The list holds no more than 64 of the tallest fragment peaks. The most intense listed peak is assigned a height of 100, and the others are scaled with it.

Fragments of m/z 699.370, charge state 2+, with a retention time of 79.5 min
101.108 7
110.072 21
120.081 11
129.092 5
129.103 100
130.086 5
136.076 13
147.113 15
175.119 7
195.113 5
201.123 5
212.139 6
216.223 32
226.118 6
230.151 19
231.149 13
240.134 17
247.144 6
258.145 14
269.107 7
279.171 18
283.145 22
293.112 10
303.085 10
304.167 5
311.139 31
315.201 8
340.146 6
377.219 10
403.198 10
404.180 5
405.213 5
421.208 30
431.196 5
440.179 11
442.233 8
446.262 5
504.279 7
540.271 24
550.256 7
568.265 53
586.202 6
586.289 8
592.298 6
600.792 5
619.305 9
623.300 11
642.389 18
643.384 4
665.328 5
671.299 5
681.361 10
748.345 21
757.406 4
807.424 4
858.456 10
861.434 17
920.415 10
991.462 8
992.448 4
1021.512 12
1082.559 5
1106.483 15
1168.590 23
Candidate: TKFYTDPVEAVK (prob. 99%)
PTMs: none | Formula: C65H100N14O20 | Intensity explained: 38% | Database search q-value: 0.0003 | Protein match: Succinyl-CoA:3-ketoacid coenzyme A transferase 1, mitochondrial (OXCT1, P55809) | Organism: Homo sapiens | Neutral mass: 1396.725 Da
Annotation: 101.108 (immonium K), 120.081 (immonium F), 129.103 (y1-H2O), 130.086 (y1-NH3), 136.076 (immonium Y), 147.113 (y1), 212.139 (b2-H2O), 230.151 (b2), 377.219 (b3), 446.262 (y4), 568.265 (b10-NH3 2+), 642.389 (y6), 757.406 (y7), 858.456 (y8), 1021.512 (y9), 1168.590 (y10)

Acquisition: Source species: Homo sapiens. The sample: material: brain tissue; clinical group: idiopathic Parkinson's disease. Proteins were digested with trypsin. Acquisition details: instrument Q Exactive HF, fragmentation HCD.